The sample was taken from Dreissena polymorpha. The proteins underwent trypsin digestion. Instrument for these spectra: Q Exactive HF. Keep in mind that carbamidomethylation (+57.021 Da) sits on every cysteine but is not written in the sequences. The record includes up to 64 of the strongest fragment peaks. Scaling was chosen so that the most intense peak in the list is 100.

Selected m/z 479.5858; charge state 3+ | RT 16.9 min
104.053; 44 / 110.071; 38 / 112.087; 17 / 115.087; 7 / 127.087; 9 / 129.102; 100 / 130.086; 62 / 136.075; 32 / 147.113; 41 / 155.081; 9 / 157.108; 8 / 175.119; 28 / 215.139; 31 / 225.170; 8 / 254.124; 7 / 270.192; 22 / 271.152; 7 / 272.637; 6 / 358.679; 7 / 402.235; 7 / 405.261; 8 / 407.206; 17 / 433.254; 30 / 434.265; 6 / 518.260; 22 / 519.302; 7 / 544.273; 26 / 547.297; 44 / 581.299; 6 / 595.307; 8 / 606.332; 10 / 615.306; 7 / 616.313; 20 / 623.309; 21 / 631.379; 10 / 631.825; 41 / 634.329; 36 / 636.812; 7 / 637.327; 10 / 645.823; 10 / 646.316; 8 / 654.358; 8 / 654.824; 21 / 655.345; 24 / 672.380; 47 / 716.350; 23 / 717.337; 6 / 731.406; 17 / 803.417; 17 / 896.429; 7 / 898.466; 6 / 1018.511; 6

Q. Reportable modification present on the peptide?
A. The answer is no.

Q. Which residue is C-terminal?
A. Lysine (K).

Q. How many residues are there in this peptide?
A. It has 12 residues.

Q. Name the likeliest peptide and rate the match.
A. RLYNSMNRPGTK
How sure: secure, 99%

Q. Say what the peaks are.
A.
- 129.10: y1-H2O+
- 130.09: y1-NH3+
- 672.38: y6+
- 547.30: b4+
- 104.05: imm(M)
- 631.83: y11-H2O++
- 147.11: y1+
- 634.33: b5+
- 136.08: imm(Y)
- 433.25: b3+
- 655.35: y6-NH3+
- 518.26: b8++
- 270.19: b2+
- 616.31: b5-H2O+
- 112.09: imm(R-NH3)
- 803.42: y7+
- 606.33: a5+
- 645.82: b11++
- 155.08: int. PG
- 127.09: b2-NH3++
- 405.26: a3+
- 271.15: int. NR
- 636.81: b11-H2O++
- 519.30: a4+
- 402.24: y4+

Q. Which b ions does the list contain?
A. b2, b3, b4, b5, b8 and b11.

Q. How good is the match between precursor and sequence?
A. We calculate m/z 479.5857, so the error is +0.1 ppm.

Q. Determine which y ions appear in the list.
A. y1, y4, y6 and y7.

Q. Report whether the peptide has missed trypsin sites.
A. 1, located after R1.